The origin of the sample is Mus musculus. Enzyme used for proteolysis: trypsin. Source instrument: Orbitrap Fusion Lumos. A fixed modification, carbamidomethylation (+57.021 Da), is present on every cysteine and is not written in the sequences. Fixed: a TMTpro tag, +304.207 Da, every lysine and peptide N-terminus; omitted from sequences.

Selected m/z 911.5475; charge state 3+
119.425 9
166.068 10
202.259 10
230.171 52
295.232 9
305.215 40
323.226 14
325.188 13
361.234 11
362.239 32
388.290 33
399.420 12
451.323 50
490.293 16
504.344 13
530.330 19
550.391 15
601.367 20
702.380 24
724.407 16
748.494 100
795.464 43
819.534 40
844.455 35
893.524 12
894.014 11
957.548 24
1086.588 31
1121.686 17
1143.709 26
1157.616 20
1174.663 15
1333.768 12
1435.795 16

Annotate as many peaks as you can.
- 305.22: tag ion
- 325.19: int(PVQ)
- 362.24: b1
- 451.32: y1
- 530.33: b3
- 550.39: y2
- 601.37: b4
- 748.49: y4
- 795.46: b10^2
- 819.53: y5
- 844.46: b6
- 893.52: b12^2
- 957.55: b7
- 1086.59: b8
- 1143.71: y8
- 1157.62: b9

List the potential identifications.
GPAAENLEAKPVQAPTVK
How sure: firm

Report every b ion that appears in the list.
b1, b3, b4, b6, b7, b8, b9, b10 and b12.

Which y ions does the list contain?
y1, y2, y4, y5 and y8.

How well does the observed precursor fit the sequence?
The theoretical value, m/z 911.5424, yields a relative error of +5.6 ppm.